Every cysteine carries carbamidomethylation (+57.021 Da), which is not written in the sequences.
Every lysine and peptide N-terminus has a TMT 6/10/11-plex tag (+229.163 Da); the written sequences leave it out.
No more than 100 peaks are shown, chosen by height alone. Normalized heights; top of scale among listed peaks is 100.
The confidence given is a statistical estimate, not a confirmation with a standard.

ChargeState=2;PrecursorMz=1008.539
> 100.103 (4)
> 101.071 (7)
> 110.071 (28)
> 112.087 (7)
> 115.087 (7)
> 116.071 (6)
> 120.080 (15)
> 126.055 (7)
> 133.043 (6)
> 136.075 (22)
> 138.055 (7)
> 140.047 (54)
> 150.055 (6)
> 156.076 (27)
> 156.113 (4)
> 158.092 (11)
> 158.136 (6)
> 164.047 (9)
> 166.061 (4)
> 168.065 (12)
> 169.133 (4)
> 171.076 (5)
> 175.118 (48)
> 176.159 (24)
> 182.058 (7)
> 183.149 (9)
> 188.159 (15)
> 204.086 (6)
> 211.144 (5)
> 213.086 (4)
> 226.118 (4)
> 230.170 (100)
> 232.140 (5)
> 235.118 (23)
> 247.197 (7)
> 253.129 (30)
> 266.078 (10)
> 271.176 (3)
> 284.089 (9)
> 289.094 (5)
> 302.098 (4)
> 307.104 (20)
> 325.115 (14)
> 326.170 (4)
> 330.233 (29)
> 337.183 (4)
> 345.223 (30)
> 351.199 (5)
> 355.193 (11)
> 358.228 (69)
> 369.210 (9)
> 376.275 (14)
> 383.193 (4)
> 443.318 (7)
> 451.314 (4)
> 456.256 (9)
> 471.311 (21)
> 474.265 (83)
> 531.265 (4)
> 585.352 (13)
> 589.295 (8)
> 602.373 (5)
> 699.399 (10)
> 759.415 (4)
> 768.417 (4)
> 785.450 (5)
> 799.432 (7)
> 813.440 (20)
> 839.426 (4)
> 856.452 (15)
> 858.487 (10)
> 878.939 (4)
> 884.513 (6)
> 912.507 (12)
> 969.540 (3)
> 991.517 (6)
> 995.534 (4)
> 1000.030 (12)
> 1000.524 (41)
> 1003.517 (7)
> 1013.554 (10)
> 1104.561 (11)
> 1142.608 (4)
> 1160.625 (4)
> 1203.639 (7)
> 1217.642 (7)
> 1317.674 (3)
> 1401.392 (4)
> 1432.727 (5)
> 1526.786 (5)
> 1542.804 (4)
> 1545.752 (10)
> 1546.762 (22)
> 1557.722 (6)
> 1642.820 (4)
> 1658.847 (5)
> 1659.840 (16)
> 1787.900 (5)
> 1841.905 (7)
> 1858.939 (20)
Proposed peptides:
1) QINNNVTFGPLDEGLR, 99%
Formula: C85[13C]4H143N24[15N]O28
Calculated mass: 2015.0639 Da
Bonds covered: 13 of 15
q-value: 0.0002
Protein: DUF4062 domain-containing protein (NEMVEDRAFT_v1g133949, A7SVC1)
Protein's organism: Nematostella vectensis
Measured neutral mass: 2015.063 Da
Identified fragments:
y1 +R	175.118
y3 +GL	345.223
y4 +E	474.265
y5 +D	589.295
y7 +PL	799.432
y8 +G	856.452
y9 +F	1003.517
y10 +T	1104.561
y11 +V	1203.639
y12 +N	1317.674
y14 +NN	1545.752
y15 +I	1658.847
b1 +Q	358.228
b2 +I	471.311
b3 +N	585.352
b4 +N	699.399
b5 +N	813.440
b6 +V	912.507
b7 +T	1013.554
b8 +F	1160.625
b9 +G	1217.642
b12 +PLD	1542.804
y1-NH3	158.092
y2-NH3	271.176
y4-H2O	456.256
y8-NH3	839.426
b7-H2O	995.534
b8-H2O	1142.608
a1	330.233
a2	443.318
a6	884.513
parent-NH3^2	1000.030
internal DEG-H2O	284.089
internal DEG	302.098
internal PLD	326.170
internal GPLD	383.193
Imm-Q	101.071
Imm-R-NH3	112.087
Imm-F	120.080
cleaved tag	230.170

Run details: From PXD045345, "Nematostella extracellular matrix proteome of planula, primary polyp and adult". Sample: Nematostella vectensis. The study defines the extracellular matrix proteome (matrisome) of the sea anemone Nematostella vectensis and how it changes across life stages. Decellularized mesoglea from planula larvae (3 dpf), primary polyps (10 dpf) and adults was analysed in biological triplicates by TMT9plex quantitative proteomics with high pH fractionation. Sample details: material: decellularized mesoglea (extracellular matrix). Cleaved with trypsin. Data were collected on Q Exactive.